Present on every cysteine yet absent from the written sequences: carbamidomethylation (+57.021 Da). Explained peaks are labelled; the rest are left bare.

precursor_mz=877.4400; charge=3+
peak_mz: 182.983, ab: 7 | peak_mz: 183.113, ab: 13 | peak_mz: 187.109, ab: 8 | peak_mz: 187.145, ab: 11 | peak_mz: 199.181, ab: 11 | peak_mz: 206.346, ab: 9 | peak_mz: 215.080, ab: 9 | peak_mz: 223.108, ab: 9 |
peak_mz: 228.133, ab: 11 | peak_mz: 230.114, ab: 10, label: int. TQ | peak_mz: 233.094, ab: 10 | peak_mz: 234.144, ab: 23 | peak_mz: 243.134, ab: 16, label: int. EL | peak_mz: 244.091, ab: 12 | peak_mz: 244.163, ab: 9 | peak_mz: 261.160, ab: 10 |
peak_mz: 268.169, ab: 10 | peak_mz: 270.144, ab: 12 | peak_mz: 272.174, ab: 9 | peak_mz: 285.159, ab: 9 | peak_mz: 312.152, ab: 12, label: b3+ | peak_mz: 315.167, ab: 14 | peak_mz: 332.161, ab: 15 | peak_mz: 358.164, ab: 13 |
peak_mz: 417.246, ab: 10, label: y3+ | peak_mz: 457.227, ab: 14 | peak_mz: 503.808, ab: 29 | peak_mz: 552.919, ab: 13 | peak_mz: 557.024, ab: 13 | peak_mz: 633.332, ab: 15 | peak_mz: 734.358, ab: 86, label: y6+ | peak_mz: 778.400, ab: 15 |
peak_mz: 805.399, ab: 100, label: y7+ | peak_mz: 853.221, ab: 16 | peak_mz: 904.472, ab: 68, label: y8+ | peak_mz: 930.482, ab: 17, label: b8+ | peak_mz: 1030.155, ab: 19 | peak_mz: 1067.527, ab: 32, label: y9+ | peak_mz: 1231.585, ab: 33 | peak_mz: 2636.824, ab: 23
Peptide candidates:
1. DPVLTQYLLDELYYVATSEIER: 0.90
Calculated mass: 2629.3163 Da
Precursor mass error: -6.9 ppm
Share of listed intensity explained: 45%
Backbone bonds with an ion: 7 of 21
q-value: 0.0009
Protein: Adenine phosphoribosyltransferase (G4VQJ3)
Protein's organism: Schistosoma mansoni
Observed mass: 2629.298 Da
Order taken from the database: D1-V3, L4-L8, L9-Y13, T17-E19, I20-R22

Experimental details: Source species: Schistosoma mansoni. The sample: material: male head; time: adult, 45 days after mouse infection; sex: male. Enzyme: trypsin.